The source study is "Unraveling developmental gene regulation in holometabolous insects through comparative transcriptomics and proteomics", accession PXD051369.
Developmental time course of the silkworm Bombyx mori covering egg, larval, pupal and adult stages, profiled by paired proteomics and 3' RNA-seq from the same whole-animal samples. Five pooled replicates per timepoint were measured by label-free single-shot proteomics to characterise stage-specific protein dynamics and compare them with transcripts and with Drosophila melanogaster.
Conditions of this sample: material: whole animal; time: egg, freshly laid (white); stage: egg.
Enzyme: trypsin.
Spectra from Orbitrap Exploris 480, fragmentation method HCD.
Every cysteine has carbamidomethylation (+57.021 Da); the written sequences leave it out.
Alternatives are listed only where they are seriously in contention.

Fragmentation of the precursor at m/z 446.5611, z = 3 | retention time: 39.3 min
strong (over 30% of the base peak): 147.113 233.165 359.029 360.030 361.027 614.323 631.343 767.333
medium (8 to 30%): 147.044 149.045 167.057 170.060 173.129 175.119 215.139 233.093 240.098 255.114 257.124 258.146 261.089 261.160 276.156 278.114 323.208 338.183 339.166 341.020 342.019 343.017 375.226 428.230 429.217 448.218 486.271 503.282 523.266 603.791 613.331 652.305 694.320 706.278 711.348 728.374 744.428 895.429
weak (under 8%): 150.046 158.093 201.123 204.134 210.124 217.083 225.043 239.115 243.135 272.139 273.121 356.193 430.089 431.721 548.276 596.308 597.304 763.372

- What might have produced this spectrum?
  {"LESLKDEGQYR": 0.99}

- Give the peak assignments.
  158.093  y1-NH3
175.119  y1
215.139  a2
243.135  b2
338.183  y2
448.218  y7++
523.266  y4
548.276  y9++
603.791  y10-H2O++
652.305  y5
767.333  y6
895.429  y7

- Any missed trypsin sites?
  The chain stayed uncut after K5, which makes 1.

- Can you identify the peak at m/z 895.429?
  For m/z 895.429, the assignment is y7: the last 7 residues (KDEGQYR), charge 1+.

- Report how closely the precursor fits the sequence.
  The expected m/z is 446.5614, making the error -0.6 ppm.

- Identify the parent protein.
  Pleckstrin homology domain-containing family F member 2 (A0A8R1WHX6), residues 87 to 97; the same sequence is also encoded elsewhere (other genes: 2).